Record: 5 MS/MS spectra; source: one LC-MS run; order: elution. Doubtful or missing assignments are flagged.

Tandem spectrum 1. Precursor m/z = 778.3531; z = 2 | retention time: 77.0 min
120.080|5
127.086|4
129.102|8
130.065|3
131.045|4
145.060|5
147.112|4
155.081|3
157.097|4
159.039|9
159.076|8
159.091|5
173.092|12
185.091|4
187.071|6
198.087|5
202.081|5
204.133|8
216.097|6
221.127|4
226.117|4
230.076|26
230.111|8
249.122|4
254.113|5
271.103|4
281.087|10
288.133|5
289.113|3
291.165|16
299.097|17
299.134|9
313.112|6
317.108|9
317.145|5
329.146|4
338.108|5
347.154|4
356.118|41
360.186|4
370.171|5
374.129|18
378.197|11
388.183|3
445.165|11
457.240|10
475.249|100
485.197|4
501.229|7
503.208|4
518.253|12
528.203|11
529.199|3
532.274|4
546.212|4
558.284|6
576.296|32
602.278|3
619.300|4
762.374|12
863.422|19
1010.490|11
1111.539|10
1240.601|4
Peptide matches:
1) (carb)-DASGATFTWTPSSGK, 0.90
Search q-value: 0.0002
Annotated peaks: 120.080 is imm. F; 129.102 is y1-H2O+; 131.045 is a1+; 145.060 is int. SG; 147.112 is y1+; 155.081 is int. AT-H2O; 157.097 is int. PS-CO; 159.039 is b1+; 159.076 is int. AS; 159.091 is imm. W; 173.092 is int. AT; 185.091 is int. PS; 198.087 is int. ASG-H2O; 202.081 is a2+; 204.133 is y2+; 216.097 is int. ASG; 221.127 is int. TF-CO; 230.076 is b2+; 230.111 is int. GAT; 249.122 is int. TF; 288.133 is int. TW; 289.113 is a3+; 291.165 is y3+; 299.097 is b3-H2O+; 317.108 is b3+; 317.145 is int. SGAT; 329.146 is int. PSSG; 356.118 is b4-H2O+; 360.186 is y4-H2O+; 374.129 is b4+; 378.197 is y4+; 445.165 is b5+; 457.240 is y5-H2O+; 475.249 is y5+; 528.203 is b6-H2O+; 546.212 is b6+; 558.284 is y6-H2O+; 576.296 is y6+; 762.374 is y7+; 863.422 is y8+; 1010.490 is y9+; 1111.539 is y10+

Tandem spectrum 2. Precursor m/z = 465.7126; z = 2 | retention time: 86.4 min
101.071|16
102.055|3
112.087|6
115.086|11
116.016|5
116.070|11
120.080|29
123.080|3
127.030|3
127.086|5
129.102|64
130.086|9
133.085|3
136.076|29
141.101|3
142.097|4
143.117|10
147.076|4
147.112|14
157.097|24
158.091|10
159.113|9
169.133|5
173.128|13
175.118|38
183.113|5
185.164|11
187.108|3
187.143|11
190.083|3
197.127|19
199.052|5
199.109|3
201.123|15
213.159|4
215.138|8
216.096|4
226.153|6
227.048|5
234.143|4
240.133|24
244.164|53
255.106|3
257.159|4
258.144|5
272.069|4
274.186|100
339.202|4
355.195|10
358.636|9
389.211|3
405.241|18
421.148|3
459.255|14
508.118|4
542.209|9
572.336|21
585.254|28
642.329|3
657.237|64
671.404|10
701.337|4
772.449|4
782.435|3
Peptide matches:
1) C(cam)Q(-nh3)NRDVR, 0.40
2) C(cam)QN(-nh3)RDVR, 0.15
3) something else, 0.45
Annotated peaks (best match): 112.087 is imm. R-NH3; 158.091 is y1-NH3+; 175.118 is y1+; 257.159 is y2-NH3+; 272.069 is b2+; 274.186 is y2+; 389.211 is y3+; 542.209 is b4+; 642.329 is y5-NH3+; 657.237 is b5+

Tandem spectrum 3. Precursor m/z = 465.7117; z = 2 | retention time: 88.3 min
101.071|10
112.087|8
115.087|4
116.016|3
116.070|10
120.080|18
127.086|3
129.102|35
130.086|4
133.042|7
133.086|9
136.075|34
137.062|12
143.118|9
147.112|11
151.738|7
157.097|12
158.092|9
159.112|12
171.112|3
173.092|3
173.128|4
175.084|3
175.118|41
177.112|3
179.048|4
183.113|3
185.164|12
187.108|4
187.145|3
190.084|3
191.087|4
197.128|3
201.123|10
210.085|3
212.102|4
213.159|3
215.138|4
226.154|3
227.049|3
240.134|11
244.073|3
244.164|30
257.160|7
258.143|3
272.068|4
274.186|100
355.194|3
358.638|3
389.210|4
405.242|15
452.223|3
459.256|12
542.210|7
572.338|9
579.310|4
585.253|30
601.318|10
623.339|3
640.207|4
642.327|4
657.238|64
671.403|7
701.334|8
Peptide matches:
1) C(pyrocam)QNRDVR, 0.50
2) something else, 0.50
Annotated peaks: 101.071 is imm. Q; 112.087 is imm. R-NH3; 116.016 is a1+; 158.092 is y1-NH3+; 175.118 is y1+; 244.073 is a2+; 257.160 is y2-NH3+; 272.068 is b2+; 274.186 is y2+; 389.210 is y3+; 542.210 is b4+; 640.207 is b5-NH3+; 642.327 is y5-NH3+; 657.238 is b5+

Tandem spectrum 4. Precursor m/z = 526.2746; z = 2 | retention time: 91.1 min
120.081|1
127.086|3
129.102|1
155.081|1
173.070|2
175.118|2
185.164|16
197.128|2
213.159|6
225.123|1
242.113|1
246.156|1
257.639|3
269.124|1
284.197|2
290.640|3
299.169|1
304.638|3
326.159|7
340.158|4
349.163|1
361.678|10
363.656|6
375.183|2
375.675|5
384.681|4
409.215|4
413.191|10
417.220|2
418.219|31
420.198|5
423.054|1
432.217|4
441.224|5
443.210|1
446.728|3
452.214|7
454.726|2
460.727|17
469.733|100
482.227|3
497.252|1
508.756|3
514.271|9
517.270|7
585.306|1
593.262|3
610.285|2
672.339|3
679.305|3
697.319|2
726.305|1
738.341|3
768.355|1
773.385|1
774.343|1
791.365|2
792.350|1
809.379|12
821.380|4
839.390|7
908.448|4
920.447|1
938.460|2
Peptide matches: no reliable match

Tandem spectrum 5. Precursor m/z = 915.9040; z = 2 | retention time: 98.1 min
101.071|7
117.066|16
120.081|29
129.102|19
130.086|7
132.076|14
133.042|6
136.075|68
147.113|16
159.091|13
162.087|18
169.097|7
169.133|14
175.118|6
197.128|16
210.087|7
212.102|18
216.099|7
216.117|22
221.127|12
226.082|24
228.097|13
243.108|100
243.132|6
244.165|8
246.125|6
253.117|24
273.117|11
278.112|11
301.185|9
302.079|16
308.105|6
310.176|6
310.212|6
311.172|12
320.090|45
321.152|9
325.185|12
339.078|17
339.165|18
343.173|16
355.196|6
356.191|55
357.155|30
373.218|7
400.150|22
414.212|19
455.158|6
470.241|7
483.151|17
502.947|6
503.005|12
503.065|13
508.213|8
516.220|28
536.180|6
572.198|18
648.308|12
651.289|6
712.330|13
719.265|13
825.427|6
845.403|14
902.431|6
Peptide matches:
1) (cam)-SQPNLDNC(cam)PFNDQPK, 0.35
2) something else, 0.65
Annotated peaks: 101.071 is imm. Q; 117.066 is a1+; 120.081 is imm. F; 129.102 is y1-H2O+; 130.086 is y1-NH3+; 133.042 is imm. C(cam); 147.113 is y1+; 244.165 is y2+; 273.117 is b2+; 355.196 is y3-NH3+; 414.212 is y7-H2O++; 712.330 is b6+; 845.403 is y7+

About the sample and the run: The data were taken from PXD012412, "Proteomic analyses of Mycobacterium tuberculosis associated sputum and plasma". The study covers Mycobacterium tuberculosis and Homo sapiens. The proteins had been digested by trypsin. Measured on Q Exactive (HCD).